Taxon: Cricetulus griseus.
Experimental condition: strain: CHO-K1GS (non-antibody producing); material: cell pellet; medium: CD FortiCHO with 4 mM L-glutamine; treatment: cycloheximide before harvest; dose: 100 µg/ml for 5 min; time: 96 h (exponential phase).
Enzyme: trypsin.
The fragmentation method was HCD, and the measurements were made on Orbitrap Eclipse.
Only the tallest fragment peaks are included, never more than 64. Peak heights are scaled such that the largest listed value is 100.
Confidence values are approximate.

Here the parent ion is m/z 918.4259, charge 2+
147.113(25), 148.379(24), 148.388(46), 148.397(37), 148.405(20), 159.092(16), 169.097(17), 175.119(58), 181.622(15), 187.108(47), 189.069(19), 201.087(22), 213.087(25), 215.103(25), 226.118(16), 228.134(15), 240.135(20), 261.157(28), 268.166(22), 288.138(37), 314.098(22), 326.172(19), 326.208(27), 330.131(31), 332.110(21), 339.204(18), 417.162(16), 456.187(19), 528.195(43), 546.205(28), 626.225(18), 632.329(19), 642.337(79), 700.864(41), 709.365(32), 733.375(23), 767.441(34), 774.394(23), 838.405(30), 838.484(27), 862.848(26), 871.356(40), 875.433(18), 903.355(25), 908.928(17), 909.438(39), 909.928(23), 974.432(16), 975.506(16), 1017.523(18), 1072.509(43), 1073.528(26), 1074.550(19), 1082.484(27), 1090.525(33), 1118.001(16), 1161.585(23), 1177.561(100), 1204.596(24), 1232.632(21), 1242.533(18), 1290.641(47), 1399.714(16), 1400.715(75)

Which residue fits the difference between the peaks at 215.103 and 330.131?
Between the peaks lies a gap of 115.028, matching aspartate (D), for which the residue mass is 115.027.

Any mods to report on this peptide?
No, none to report.

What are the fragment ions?
147.113	y(1) +K
261.157	y(2) +N
632.329	y(5) +EIE
733.375	y(6) +T
975.506	y(8) +LE
1090.525	y(9) +D
1177.561	y(10) +S
1290.641	y(11) +I
215.103	b(2) +DV
330.131	b(3) +D
417.162	b(4) +S
546.205	b(5) +E
974.432	b(9)
1072.509	y(9)-H2O
528.195	b(5)-H2O
187.108	a(2)
314.098	DSE-H2O internal
332.110	DSE internal

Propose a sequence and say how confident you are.
DVDSEISDLETEIENK
ID confidence: very strong, 99%

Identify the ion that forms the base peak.
The signal at m/z 1177.561 is annotated y(10): the last 10 residues (SDLETEIENK), charge 1+.

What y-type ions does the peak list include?
y1, y2, y5, y6, y8, y9, y10 and y11.